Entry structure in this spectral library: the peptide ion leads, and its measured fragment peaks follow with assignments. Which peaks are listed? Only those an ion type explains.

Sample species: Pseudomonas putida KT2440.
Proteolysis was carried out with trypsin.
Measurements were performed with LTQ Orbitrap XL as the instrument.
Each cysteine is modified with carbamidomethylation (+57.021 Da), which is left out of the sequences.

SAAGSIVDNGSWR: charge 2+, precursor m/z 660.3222
131.08 25 a2
159.08 61 b2
230.11 10 b3
356.16 15 b5-H2O
619.29 30 y5
734.32 62 y6
833.39 100 y7
946.47 38 y8
1033.51 17 y9
1090.53 33 y10
1161.57 9 y11
Estimated probability: 99%